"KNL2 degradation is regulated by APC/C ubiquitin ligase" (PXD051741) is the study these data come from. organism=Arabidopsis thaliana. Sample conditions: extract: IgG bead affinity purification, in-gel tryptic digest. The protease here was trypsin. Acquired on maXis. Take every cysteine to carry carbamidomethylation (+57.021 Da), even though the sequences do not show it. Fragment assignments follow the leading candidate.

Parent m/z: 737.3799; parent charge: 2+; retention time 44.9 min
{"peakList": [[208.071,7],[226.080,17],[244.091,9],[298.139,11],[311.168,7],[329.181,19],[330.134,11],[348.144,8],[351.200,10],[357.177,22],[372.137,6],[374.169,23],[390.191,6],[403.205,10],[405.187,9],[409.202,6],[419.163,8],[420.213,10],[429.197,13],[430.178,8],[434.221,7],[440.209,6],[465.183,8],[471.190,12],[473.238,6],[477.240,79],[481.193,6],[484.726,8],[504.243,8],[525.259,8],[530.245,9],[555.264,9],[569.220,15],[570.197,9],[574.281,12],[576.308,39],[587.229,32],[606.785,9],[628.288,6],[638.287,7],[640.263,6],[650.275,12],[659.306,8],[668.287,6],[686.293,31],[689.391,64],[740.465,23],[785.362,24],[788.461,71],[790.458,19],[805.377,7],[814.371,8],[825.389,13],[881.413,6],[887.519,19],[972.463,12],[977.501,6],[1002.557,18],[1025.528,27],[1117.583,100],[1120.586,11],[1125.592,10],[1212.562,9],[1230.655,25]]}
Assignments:
1117.583  y11
477.240  y5
788.461  y8
689.391  y7
576.308  y6
587.229  b5
686.293  b6
1230.655  y12
785.362  b7
357.177  b3
887.519  y9
329.181  a3
1002.557  y10
226.080  b2-H2O
569.220  b5-H2O
429.197  int DDVV
420.213  y4
244.091  b2
570.197  b5-NH3
668.287  b6-H2O
881.413  b8-NH3
Peptide call: (+42.01)-NSIDDVVLVGGSTR
Match confidence: leaning, 75%
Also possible: anything else, doubtful, 25%
Measured neutral mass: 1472.745 Da